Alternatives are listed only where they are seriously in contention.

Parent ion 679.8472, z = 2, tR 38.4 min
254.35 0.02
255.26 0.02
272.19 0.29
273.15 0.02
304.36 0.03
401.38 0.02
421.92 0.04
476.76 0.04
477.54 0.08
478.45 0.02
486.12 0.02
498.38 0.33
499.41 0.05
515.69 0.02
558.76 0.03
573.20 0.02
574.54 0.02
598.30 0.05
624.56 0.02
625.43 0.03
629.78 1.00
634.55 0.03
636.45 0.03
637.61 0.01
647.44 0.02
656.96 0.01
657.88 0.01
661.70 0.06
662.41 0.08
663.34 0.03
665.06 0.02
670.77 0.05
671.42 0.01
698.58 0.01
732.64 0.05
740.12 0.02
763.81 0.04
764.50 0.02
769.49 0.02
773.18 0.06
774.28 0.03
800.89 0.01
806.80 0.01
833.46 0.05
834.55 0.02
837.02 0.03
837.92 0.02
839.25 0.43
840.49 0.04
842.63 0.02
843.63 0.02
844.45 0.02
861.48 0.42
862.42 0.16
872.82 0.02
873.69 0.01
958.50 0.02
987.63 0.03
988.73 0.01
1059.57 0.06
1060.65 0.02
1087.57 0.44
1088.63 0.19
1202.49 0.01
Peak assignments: 272.19 is y_2+; 498.38 is y_4+; 499.41 is y_4+ M+1; 636.45 is y_12++; 833.46 is a_9+; 861.48 is b_9+; 862.42 is b_9+ M+1; 987.63 is y_9+; 988.73 is y_9+ M+1; 1059.57 is a_11+; 1087.57 is b_11+; 1088.63 is b_11+ M+1
Likeliest peptide: SAGRFAAAEPEPR, almost certain
Mods: none
Theoretical neutral mass: 1357.6739 Da
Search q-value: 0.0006
Protein: 3-mercaptopyruvate sulfurtransferase (sseA, A0A8G2J1Z7)
Protein positions: 178-190
Stretches of unproven order: A2-R4, F5-E9, P10-E11, P12-R13

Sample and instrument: Bacteroids purified from nodules, proteins acetone-precipitated, reduced, alkylated, digested with trypsin/Lys-C, spiked with Hi3 Phos B standard; nanoACQUITY UPLC 100 min gradient, LTQ-Orbitrap. Sample conditions: material: root nodule bacteroids. The digest was prepared with trypsin. These are CID spectra acquired on LTQ Orbitrap. The fragment scans are low resolution (about ±0.5 m/z).